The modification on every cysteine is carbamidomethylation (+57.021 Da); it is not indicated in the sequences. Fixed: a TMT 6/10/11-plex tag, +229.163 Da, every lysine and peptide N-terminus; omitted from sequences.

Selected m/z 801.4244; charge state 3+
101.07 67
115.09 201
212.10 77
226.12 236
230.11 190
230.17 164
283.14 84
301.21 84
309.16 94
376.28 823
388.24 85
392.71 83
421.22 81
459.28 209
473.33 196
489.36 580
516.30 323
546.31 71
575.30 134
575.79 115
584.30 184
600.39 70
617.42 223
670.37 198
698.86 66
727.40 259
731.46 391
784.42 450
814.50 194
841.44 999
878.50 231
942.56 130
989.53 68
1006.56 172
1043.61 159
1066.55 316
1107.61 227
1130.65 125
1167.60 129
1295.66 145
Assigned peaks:
imm Q	101.07
int GPG	212.10
int PQ	226.12
int QT	230.11
whole tag	230.17
int GPQ	283.14
b1	301.21
y1	376.28
b2	388.24
b3	459.28
y2	489.36
b4	516.30
y3-NH3	600.39
y3	617.42
b6	670.37
b7	727.40
y4	731.46
b8	784.42
y5-CH4SO	814.50
b9	841.44
y5	878.50
y6-CH4SO	942.56
y6-NH3	989.53
y6	1006.56
y7-CH4SO	1043.61
b11	1066.55
y7	1107.61
b12	1167.60
b13	1295.66
Rank 1: ASAGPGGGGPQTQTQM[Oxidation]NQLK [confident, 99%]
Chemical formula: C94[13C]8H170N28[15N]2O34S
Monoisotopic mass: 2401.2426 Da
Mass error: +3.7 ppm
Bonds covered: 17 of 19
From protein: Probable ATP-dependent RNA helicase DDX6 (Ddx6, D3ZD73)
Organism: Rattus norvegicus
Observed mass: 2401.251 Da

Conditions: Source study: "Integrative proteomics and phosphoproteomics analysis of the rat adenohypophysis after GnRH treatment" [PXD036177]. The sample material stems from Rattus norvegicus. The protease here was trypsin. The measurements used Q Exactive HF as the mass spectrometer and HCD for fragmentation.